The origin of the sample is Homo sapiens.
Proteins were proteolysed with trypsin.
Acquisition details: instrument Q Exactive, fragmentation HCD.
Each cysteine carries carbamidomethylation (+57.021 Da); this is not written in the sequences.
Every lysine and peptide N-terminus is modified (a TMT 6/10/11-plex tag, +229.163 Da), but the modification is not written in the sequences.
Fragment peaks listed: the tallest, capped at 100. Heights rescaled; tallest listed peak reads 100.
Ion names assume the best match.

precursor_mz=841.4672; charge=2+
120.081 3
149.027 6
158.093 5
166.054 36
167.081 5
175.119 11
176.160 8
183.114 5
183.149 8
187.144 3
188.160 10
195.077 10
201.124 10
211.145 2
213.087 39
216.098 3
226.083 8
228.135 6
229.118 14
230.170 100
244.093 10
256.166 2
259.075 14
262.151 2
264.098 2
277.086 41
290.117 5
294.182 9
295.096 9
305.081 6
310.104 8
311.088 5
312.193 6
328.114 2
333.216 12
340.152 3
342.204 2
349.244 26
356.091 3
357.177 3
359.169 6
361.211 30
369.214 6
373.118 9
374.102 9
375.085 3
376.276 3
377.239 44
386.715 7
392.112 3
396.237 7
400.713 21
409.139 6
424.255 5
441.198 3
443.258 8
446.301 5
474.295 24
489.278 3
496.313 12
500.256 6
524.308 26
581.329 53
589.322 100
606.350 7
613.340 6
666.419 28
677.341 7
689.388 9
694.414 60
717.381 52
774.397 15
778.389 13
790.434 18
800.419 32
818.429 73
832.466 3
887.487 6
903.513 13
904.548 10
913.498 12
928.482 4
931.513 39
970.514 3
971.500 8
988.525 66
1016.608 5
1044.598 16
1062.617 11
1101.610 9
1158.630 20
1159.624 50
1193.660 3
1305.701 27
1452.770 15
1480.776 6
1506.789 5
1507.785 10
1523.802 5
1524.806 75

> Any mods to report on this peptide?
Nope.

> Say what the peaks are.
y1: 175.12
y2: 262.15
y4: 489.28
y6: 677.34
y7: 778.39
y9: 988.53
y10: 1101.61
y11: 1158.63
y12: 1305.70
b1: 377.24
b2: 524.31
b3: 581.33
b4: 694.41
b6: 904.55
b8: 1062.62
b9: 1193.66
y1-NH3: 158.09
y3-NH3: 359.17
y9-H2O: 970.51
y9-NH3: 971.50
a1: 349.24
a2: 496.31
a4: 666.42
p-H2O 2+: 832.47
int TGM: 290.12
int PIT-H2O: 294.18
int PIT: 312.19
int PITG: 369.21
int PITGM: 500.26
int PITGML: 613.34
immonium F: 120.08
tag ion: 230.17

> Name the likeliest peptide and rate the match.
FFGLPITGMLNSR
Assignment confidence: 99%
Probable second peptide in the scan: MLDQTLLDLNEM(ox) (2+, m/z 840.92): y1 166.05, y2 295.10, y3 409.14, b2 474.30, b3 589.32, b4 717.38, b5 818.43, b6 931.51, b7 1044.60, b8 1159.62